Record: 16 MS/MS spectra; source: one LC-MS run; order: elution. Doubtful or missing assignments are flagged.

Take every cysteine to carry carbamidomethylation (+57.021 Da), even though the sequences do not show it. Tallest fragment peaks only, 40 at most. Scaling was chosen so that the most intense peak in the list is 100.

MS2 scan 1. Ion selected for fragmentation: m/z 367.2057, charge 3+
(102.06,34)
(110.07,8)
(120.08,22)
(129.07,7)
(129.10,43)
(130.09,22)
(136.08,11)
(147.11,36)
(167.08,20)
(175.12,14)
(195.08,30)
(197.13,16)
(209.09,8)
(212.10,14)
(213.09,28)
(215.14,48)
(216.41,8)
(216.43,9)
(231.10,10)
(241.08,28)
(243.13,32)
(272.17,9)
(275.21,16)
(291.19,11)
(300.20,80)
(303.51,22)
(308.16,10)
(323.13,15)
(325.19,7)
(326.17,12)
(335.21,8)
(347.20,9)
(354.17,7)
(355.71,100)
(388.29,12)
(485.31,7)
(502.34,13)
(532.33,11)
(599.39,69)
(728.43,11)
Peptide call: EEIEPNLKK - 99%
Assignments:
| m/z | ion |
|---|---|
| 147.11 | y1 |
| 275.21 | y2 |
| 388.29 | y3 |
| 502.34 | y4 |
| 599.39 | y5 |
| 300.20 | y5 2+ |
| 728.43 | y6 |
| 129.10 | y1-H2O |
| 130.09 | y1-NH3 |
| 485.31 | y4-NH3 |
| 355.71 | y6-H2O 2+ |
| 241.08 | b2-H2O |
| 354.17 | b3-H2O |
| 102.06 | a1 |
| 231.10 | a2 |
| 212.10 | internal-PN |
| 215.14 | internal-EI-CO |
| 243.13 | internal-EI |
| 325.19 | internal-PNL |

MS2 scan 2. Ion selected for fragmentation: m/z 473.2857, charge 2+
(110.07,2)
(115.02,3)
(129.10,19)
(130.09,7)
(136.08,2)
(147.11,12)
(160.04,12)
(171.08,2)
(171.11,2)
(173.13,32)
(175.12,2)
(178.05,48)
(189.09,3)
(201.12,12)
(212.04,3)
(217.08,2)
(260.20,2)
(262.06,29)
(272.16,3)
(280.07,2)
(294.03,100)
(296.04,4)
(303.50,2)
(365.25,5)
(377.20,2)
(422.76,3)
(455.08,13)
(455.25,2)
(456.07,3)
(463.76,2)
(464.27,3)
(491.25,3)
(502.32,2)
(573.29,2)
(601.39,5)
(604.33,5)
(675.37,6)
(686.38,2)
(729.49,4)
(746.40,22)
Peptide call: TDKVELLK - 90%
Assignments:
| m/z | ion |
|---|---|
| 147.11 | y1 |
| 260.20 | y2 |
| 502.32 | y4 |
| 601.39 | y5 |
| 729.49 | y6 |
| 365.25 | y6 2+ |
| 422.76 | y7 2+ |
| 217.08 | b2 |
| 573.29 | b5 |
| 686.38 | b6 |
| 129.10 | y1-H2O |
| 130.09 | y1-NH3 |
| 189.09 | a2 |
| 464.27 | p-H2O 2+ |
Likely co-fragmented peptide: SLAALNTEK/2 at m/z 473.76, with b2 201.12, b3 272.16, y3 377.20, y4 491.25, y5 604.33, y6 675.37, y7 746.40

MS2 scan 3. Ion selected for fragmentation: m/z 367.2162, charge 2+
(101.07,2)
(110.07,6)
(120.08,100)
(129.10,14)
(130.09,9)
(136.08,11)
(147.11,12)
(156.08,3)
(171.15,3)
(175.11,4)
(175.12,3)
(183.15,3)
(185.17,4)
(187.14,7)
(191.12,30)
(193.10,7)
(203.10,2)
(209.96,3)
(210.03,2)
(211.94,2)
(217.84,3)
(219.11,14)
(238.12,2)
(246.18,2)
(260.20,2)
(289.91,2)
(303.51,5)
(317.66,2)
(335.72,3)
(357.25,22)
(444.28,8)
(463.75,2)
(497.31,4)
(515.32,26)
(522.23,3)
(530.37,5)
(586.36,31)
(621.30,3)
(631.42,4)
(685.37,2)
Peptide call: FAASPLK - 99%
Assignments:
| m/z | ion |
|---|---|
| 147.11 | y1 |
| 260.20 | y2 |
| 357.25 | y3 |
| 444.28 | y4 |
| 515.32 | y5 |
| 586.36 | y6 |
| 219.11 | b2 |
| 129.10 | y1-H2O |
| 130.09 | y1-NH3 |
| 497.31 | y5-H2O |
| 191.12 | a2 |
| 120.08 | Imm-F |

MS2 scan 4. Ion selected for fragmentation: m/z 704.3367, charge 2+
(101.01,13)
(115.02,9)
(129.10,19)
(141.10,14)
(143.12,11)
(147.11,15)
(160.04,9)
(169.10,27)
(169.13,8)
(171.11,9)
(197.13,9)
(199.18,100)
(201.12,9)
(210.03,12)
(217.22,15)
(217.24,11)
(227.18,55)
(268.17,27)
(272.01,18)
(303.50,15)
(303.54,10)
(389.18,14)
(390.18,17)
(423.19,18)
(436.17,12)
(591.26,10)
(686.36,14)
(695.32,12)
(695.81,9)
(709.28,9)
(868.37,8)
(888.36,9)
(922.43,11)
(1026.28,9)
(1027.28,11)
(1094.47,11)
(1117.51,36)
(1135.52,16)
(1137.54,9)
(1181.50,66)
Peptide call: ILSGDEQEIEM(+15.99)K - 90%
Assignments:
| m/z | ion |
|---|---|
| 147.11 | y1 |
| 423.19 | y3 |
| 922.43 | y7 |
| 1094.47 | y9 |
| 1181.50 | y10 |
| 591.26 | y10 2+ |
| 227.18 | b2 |
| 129.10 | y1-H2O |
| 1117.51 | y10-CH4SO |
| 199.18 | a2 |

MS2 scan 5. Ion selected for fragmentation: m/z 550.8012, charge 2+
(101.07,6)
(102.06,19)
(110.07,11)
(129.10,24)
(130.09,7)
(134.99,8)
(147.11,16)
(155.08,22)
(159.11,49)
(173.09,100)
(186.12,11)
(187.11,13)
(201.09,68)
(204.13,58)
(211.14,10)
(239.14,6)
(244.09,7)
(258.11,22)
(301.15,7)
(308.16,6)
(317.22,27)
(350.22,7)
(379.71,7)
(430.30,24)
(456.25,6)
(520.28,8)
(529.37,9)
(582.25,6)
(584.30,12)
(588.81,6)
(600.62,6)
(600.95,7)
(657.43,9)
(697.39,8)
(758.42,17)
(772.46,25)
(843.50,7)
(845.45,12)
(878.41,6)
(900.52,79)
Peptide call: AEGADQVLIGK - 99%
Assignments:
| m/z | ion |
|---|---|
| 147.11 | y1 |
| 204.13 | y2 |
| 317.22 | y3 |
| 430.30 | y4 |
| 529.37 | y5 |
| 657.43 | y6 |
| 772.46 | y7 |
| 843.50 | y8 |
| 900.52 | y9 |
| 201.09 | b2 |
| 258.11 | b3 |
| 129.10 | y1-H2O |
| 130.09 | y1-NH3 |
| 186.12 | y2-H2O |
| 187.11 | y2-NH3 |
| 173.09 | a2 |
| 244.09 | internal-DQ |
| 456.25 | internal-DQVL |
| 101.07 | Imm-Q |
| 102.06 | Imm-E |

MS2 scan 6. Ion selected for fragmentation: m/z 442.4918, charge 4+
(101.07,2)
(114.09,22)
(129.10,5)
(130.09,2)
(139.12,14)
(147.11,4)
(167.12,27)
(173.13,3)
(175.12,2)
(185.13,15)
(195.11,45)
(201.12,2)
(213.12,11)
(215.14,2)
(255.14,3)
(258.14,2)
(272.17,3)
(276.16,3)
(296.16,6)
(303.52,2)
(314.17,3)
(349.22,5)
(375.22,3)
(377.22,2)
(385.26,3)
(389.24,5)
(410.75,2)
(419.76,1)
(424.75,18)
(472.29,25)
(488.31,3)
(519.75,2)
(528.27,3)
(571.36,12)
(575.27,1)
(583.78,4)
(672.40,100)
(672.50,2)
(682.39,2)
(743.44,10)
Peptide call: LTKWDHEQQLVLEK - 90%
Assignments:
| m/z | ion |
|---|---|
| 147.11 | y1 |
| 276.16 | y2 |
| 389.24 | y3 |
| 488.31 | y4 |
| 215.14 | b2 |
| 519.75 | b8 2+ |
| 583.78 | b9 2+ |
| 129.10 | y1-H2O |
| 130.09 | y1-NH3 |
| 258.14 | y2-H2O |
| 575.27 | b9-NH3 2+ |
| 101.07 | Imm-Q |

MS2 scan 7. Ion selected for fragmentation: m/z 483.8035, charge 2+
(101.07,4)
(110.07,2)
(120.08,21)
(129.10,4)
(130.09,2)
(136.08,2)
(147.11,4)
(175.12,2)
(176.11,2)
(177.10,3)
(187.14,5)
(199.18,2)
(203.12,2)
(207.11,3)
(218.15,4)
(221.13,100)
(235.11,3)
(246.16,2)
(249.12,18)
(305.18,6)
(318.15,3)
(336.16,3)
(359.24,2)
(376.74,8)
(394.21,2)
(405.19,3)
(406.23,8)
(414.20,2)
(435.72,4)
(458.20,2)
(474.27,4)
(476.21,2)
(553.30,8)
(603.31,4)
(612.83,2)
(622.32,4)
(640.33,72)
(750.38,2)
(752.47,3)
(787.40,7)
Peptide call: TLPAAPVAVK - 35% or TIKSYKVK - 25%
Assignments for the leading candidate:
| m/z | ion |
|---|---|
| 147.11 | y1 |
| 752.47 | y8 |
| 376.74 | y8 2+ |
| 129.10 | y1-H2O |
| 130.09 | y1-NH3 |
| 187.14 | a2 |

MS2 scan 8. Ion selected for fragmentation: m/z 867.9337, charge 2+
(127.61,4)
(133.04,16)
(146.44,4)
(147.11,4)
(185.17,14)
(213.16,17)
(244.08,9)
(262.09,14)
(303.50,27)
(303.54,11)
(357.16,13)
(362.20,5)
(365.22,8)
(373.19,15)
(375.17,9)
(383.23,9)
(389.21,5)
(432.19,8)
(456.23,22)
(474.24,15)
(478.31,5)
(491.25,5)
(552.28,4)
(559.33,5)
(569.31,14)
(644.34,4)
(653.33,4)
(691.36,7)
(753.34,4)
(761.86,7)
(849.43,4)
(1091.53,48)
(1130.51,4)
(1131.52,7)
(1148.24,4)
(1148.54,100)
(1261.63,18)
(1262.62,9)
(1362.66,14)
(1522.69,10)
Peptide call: IVCTIGPSSESLENTK - 99%
Assignments:
| m/z | ion |
|---|---|
| 147.11 | y1 |
| 362.20 | y3 |
| 491.25 | y4 |
| 691.36 | y6 |
| 1091.53 | y10 |
| 1148.54 | y11 |
| 1261.63 | y12 |
| 1362.66 | y13 |
| 1522.69 | y14 |
| 761.86 | y14 2+ |
| 213.16 | b2 |
| 373.19 | b3 |
| 474.24 | b4 |
| 644.34 | b6 |
| 1131.52 | b11 |
| 1130.51 | y11-H2O |
| 753.34 | y14-NH3 2+ |
| 456.23 | b4-H2O |
| 569.31 | b5-H2O |
| 185.17 | a2 |
| 244.08 | internal-CT-H2O |
| 262.09 | internal-CT |
| 357.16 | internal-CTI-H2O |
| 375.17 | internal-CTI |
| 432.19 | internal-CTIG |
| 133.04 | Imm-C(cam) |

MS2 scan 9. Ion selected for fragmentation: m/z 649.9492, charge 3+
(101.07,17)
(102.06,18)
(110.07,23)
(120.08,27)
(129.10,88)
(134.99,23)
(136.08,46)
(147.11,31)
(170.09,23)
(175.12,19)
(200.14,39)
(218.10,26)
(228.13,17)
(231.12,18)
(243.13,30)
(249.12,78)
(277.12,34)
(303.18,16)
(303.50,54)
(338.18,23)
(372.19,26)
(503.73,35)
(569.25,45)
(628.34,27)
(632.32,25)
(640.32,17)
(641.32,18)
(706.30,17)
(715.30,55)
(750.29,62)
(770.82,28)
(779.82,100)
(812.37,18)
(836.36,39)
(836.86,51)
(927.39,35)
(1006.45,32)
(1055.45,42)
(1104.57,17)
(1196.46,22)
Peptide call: EFIEEYMGAKPCEGCK - 90%
Assignments:
| m/z | ion |
|---|---|
| 147.11 | y1 |
| 750.29 | y6 |
| 1006.45 | y9 |
| 503.73 | y9 2+ |
| 569.25 | y10 2+ |
| 715.30 | y12 2+ |
| 779.82 | y13 2+ |
| 836.36 | y14 2+ |
| 277.12 | b2 |
| 129.10 | y1-H2O |
| 706.30 | y12-H2O 2+ |
| 770.82 | y13-H2O 2+ |
| 372.19 | b3-H2O |
| 102.06 | a1 |
| 249.12 | a2 |
| 200.14 | internal-AK |
| 243.13 | internal-IE |
| 120.08 | Imm-F |
| 136.08 | Imm-Y |
| 836.86 | y14 2+ isotope |

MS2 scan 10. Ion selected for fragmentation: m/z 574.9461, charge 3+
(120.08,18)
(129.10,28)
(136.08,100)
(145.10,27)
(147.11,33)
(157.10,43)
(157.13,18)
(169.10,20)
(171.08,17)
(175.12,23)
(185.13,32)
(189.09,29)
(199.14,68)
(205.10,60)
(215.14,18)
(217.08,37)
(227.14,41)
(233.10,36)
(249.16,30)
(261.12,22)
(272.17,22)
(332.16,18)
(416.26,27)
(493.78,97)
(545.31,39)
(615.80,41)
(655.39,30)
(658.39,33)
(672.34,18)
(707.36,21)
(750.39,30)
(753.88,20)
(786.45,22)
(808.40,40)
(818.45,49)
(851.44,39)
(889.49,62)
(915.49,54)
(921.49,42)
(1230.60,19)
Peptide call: TDYISDGTFDKYVAK - 90%
Assignments:
| m/z | ion |
|---|---|
| 147.11 | y1 |
| 1230.60 | y11 |
| 615.80 | y11 2+ |
| 672.34 | y12 2+ |
| 753.88 | y13 2+ |
| 217.08 | b2 |
| 129.10 | y1-H2O |
| 189.09 | a2 |
| 120.08 | Imm-F |
| 136.08 | Imm-Y |
Likely co-fragmented peptide: TMEQLEGALR/2 at m/z 574.29, with y1 175.12, b2 233.10, y4 416.26, y5 545.31, y6 658.39, y8 915.49

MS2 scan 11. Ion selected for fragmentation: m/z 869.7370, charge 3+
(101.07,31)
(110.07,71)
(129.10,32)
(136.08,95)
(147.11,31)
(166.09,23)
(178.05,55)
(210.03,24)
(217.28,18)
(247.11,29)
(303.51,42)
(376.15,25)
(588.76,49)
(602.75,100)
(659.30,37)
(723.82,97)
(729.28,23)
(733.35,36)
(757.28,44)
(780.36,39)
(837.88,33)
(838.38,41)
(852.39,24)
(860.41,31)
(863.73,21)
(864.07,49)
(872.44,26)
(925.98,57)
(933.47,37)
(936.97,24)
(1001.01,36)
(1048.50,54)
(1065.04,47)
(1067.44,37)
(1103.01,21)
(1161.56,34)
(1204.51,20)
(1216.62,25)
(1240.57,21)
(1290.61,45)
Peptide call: (-17.03)-QYETDHPNVHIELDSLNTDQQK - 90%
Assignments:
| m/z | ion |
|---|---|
| 147.11 | y1 |
| 733.35 | y6 |
| 933.47 | y8 |
| 1048.50 | y9 |
| 1161.56 | y10 |
| 1290.61 | y11 |
| 925.98 | y16 2+ |
| 757.28 | b6 |
| 1067.44 | b9 |
| 1204.51 | b10 |
| 602.75 | b10 2+ |
| 659.30 | b11 2+ |
| 723.82 | b12 2+ |
| 780.36 | b13 2+ |
| 837.88 | b14 2+ |
| 1103.01 | b19 2+ |
| 129.10 | y1-H2O |
| 247.11 | a2 |
| 376.15 | a3 |
| 729.28 | a6 |
| 863.73 | p-H2O 3+ |
| 864.07 | p-NH3 3+ |
| 101.07 | Imm-Q |
| 110.07 | Imm-H |
| 136.08 | Imm-Y |
| 838.38 | b14 2+ isotope |

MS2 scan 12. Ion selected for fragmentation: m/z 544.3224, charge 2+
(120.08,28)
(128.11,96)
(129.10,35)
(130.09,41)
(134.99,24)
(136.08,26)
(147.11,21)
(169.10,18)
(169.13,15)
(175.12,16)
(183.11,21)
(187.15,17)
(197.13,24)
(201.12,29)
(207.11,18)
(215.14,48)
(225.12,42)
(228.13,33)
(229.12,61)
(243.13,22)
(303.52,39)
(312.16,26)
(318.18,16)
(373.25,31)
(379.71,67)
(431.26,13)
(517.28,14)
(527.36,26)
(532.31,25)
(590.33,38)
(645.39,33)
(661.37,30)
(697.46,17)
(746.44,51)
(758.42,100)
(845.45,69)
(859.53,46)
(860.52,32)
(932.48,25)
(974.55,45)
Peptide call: IDLTLTIGNK - 99%
Assignments:
| m/z | ion |
|---|---|
| 147.11 | y1 |
| 318.18 | y3 |
| 431.26 | y4 |
| 532.31 | y5 |
| 645.39 | y6 |
| 746.44 | y7 |
| 859.53 | y8 |
| 974.55 | y9 |
| 229.12 | b2 |
| 129.10 | y1-H2O |
| 130.09 | y1-NH3 |
| 201.12 | a2 |

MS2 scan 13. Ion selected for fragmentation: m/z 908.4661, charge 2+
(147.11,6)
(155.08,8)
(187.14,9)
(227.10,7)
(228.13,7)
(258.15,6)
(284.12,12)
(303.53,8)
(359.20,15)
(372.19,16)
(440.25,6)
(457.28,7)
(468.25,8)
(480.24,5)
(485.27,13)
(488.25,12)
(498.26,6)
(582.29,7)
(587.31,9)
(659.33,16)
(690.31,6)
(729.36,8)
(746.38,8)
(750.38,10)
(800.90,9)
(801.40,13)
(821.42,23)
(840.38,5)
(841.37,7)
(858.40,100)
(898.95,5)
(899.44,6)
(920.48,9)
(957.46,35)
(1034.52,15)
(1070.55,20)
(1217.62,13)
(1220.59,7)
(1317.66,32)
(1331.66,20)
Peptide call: TGVNINFIVPAGNENEK - 99%
Assignments:
| m/z | ion |
|---|---|
| 147.11 | y1 |
| 690.31 | y6 |
| 858.40 | y8 |
| 957.46 | y9 |
| 1070.55 | y10 |
| 1217.62 | y11 |
| 1331.66 | y12 |
| 258.15 | b3 |
| 372.19 | b4 |
| 485.27 | b5 |
| 746.38 | b7 |
| 840.38 | y8-H2O |
| 841.37 | y8-NH3 |
| 468.25 | b5-NH3 |
| 582.29 | b6-NH3 |
| 729.36 | b7-NH3 |
| 457.28 | a5 |
| 228.13 | internal-NI |

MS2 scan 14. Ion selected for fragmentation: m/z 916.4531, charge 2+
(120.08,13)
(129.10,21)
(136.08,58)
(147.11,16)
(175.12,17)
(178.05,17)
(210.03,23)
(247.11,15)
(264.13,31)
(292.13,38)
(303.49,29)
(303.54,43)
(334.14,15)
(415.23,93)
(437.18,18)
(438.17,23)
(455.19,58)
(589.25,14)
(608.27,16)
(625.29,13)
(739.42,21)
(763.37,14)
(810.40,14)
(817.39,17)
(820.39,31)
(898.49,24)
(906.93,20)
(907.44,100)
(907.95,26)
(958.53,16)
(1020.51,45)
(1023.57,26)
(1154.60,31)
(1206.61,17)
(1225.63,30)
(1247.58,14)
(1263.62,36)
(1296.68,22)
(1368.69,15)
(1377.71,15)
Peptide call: EFGMAAAMNGISLHGGLR - 90%
Assignments:
| m/z | ion |
|---|---|
| 175.12 | y1 |
| 739.42 | y7 |
| 1023.57 | y10 |
| 1154.60 | y11 |
| 1225.63 | y12 |
| 1296.68 | y13 |
| 334.14 | b3 |
| 589.25 | b6-H2O |
| 820.39 | b17-H2O 2+ |
| 907.44 | p-H2O 2+ |
| 907.95 | p-NH3 2+ |
| 120.08 | Imm-F |

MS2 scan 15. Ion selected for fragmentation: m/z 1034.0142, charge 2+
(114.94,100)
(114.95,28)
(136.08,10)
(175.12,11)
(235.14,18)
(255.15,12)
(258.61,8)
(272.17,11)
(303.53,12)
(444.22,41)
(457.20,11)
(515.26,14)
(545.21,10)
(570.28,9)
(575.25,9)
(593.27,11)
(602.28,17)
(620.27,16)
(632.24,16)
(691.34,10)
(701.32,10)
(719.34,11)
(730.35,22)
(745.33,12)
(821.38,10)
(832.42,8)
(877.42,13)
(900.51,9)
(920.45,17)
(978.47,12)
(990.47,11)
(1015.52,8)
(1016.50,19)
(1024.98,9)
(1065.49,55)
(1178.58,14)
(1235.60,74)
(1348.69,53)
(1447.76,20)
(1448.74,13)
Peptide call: YVGDGGAVLGISTFGASAPGDR - 99%
Assignments:
| m/z | ion |
|---|---|
| 175.12 | y1 |
| 444.22 | y4 |
| 515.26 | y5 |
| 730.35 | y8 |
| 877.42 | y9 |
| 978.47 | y10 |
| 1065.49 | y11 |
| 1178.58 | y12 |
| 1235.60 | y13 |
| 1348.69 | y14 |
| 1447.76 | y15 |
| 620.27 | b7 |
| 719.34 | b8 |
| 832.42 | b9 |
| 701.32 | b8-H2O |
| 235.14 | a2 |
| 691.34 | a8 |
| 136.08 | Imm-Y |

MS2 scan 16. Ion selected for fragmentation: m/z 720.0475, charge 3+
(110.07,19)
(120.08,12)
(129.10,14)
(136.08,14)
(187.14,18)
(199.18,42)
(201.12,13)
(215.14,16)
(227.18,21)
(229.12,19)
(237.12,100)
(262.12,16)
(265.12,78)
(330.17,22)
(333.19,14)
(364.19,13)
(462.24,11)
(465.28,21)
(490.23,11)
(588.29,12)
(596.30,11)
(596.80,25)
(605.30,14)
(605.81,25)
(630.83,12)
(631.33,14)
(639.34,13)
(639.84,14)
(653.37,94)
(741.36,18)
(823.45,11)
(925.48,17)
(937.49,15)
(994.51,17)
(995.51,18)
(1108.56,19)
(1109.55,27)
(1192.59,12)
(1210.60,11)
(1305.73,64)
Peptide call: TYVEGFGVPGLIAIHQNGTGK - 90%
Assignments:
| m/z | ion |
|---|---|
| 741.36 | y7 |
| 925.48 | y9 |
| 1305.73 | y13 |
| 653.37 | y13 2+ |
| 265.12 | b2 |
| 364.19 | b3 |
| 129.10 | y1-H2O |
| 237.12 | a2 |
| 199.18 | internal-LI-CO |
| 201.12 | internal-VE-CO |
| 227.18 | internal-LI |
| 229.12 | internal-VE |
| 262.12 | internal-GFG |
| 110.07 | Imm-H |
| 120.08 | Imm-F |
| 136.08 | Imm-Y |

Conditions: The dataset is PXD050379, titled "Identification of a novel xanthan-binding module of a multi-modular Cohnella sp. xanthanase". The biological material was derived from Cohnella sp. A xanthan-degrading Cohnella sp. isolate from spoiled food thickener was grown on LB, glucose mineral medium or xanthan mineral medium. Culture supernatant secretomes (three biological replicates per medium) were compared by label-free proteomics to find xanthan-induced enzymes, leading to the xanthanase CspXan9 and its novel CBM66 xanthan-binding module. Recorded for this sample: strain: 56 VKM B-36720; genome: JAZDQE000000000; material: culture supernatant (secretome); extract: in-gel tryptic digest. Digestion: trypsin. Instrument and fragmentation method: Q Exactive HF, HCD.